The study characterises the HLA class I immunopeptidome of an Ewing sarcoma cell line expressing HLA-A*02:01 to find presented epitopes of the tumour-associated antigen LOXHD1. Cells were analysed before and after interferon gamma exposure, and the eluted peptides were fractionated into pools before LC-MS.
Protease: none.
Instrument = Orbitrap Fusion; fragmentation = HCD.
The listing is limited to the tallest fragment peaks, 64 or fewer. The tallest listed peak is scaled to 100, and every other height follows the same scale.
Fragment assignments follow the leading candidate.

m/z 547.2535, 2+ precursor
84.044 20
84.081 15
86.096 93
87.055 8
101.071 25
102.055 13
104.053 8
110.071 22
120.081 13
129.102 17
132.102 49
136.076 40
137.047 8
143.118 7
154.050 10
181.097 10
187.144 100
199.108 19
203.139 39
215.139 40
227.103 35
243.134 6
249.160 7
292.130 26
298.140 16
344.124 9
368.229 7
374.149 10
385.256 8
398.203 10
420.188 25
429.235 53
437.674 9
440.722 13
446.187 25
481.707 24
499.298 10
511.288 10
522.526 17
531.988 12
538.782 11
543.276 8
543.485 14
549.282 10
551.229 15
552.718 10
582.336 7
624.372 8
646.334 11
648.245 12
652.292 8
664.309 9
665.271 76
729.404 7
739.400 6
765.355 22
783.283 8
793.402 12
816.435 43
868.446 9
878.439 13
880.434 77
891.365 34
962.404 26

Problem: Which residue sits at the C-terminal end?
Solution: It is leucine or isoleucine (L/I).

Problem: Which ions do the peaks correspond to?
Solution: 132.102: y1, 203.139: y2, 429.235: y4, 543.276: y5, 292.130: b2, 420.188: b3, 551.229: b4, 665.271: b5, 891.365: b7, 962.404: b8, 648.245: b5-NH3, 298.140: int PEA, 374.149: int QMN, 84.044: Imm-E-H2O, 86.096: Imm-L/I, 87.055: Imm-N, 101.071: Imm-Q, 102.055: Imm-E, 104.053: Imm-M, 136.076: Imm-Y

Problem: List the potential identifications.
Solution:
1. YQQMNPEAL (99%)
Likely also present: TLITDGMRSV (2+), giving 215.139: b2, 549.282: y5, 664.309: y6, 765.355: y7, 878.439: y8